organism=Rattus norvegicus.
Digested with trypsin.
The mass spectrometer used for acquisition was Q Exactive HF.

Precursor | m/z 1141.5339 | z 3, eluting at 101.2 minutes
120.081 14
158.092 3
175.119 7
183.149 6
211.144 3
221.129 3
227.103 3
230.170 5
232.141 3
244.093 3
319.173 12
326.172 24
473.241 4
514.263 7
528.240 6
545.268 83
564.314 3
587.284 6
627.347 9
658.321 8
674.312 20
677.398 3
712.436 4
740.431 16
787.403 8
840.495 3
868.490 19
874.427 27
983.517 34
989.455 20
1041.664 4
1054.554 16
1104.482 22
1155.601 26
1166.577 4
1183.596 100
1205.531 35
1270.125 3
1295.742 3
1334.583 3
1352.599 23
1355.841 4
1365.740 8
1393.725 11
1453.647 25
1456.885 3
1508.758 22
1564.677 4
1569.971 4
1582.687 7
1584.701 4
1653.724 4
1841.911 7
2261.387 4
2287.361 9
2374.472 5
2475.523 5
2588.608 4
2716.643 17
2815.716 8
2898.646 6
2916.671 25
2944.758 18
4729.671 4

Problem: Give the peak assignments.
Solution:
1183.596  b10
545.268  y5
1205.531  y11
983.517  b8
874.427  y8
1155.601  a10
1453.647  y13
326.172  int. PLD
1352.599  y12
1508.758  b13
1104.482  y10
989.455  y9
674.312  y6
868.490  b7
1054.554  b9
740.431  b6
120.081  immonium F
319.173  y3
1393.725  b12
627.347  b5
658.321  int. PLDFNA
1365.740  a12
787.403  y7
514.263  b4
1582.687  y14
175.119  y1
183.149  int. PL-CO
587.284  int. PLDFN
528.240  y5-NH3
1564.677  y14-H2O
1166.577  b10-NH3
712.436  a6
1653.724  y15
473.241  int. PLDF
158.092  y1-NH3
1334.583  y12-H2O
232.141  y2
211.144  int. PL
244.093  int. QD
227.103  int. EP
840.495  a7

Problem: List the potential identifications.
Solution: DRIELLQDAEPLDFNAETFTDDSLEPESGR - very strong

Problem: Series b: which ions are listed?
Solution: b4, b5, b6, b7, b8, b9, b10, b12 and b13.